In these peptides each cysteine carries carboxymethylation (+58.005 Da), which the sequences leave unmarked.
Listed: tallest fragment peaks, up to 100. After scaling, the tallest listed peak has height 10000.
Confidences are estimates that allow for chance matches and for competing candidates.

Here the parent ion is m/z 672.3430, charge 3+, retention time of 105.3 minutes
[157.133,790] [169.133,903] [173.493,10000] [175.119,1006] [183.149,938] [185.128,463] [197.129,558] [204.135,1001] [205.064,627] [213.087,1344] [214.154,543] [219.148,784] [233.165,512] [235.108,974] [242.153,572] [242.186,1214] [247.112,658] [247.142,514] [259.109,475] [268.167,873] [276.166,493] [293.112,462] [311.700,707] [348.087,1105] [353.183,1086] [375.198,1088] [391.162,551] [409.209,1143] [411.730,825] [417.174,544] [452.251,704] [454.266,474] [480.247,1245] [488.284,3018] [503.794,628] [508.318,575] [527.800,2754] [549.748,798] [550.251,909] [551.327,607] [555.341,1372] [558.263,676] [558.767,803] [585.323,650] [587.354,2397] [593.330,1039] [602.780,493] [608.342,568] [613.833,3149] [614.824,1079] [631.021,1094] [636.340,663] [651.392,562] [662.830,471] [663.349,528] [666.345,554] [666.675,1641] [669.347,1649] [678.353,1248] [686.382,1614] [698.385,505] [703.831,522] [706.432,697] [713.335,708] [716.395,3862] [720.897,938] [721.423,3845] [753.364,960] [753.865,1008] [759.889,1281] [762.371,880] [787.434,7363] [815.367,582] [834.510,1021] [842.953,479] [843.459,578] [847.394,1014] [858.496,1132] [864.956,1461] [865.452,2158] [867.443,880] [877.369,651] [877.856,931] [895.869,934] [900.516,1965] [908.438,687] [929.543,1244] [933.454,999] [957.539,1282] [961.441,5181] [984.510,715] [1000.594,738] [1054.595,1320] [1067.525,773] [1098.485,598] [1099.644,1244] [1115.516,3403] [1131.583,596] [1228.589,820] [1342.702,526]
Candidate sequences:
1. RWLVMCNPGLAEVIAER (99%)
Modified residues: only the fixed ones
Formula: C88H143N25O25S2
Theoretical neutral mass: 2014.0128 Da
Share of listed intensity explained: 38%
Bonds covered: 12 of 16
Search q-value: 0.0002
What each peak is: 175.12 y1+, 268.17 int. PGL, 375.20 y3+, 488.28 y4+, 527.80 y10++, 549.75 b9-NH3++, 550.25 b9-NH3++ iso1, 555.34 b4+, 558.26 b9++, 558.77 b9++ iso1, 587.35 y5+, 666.35 precursor-H2O+++, 666.68 precursor-NH3+++, 686.38 b5+, 698.39 y6-H2O+, 716.40 y6+, 787.43 y7+, 847.39 b6+, 900.52 y8+, 957.54 y9+, 961.44 b7+, 1054.60 y10+, 1098.49 b9-NH3+, 1115.52 b9+, 1228.59 b10+

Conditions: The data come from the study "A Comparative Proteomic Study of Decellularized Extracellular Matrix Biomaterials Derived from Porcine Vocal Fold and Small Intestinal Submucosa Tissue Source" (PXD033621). This one is from Sus scrofa. Experimental condition: material: vocal fold; treatment: native (not decellularized). Digested with trypsin. Mass spectrometer used: Orbitrap Fusion.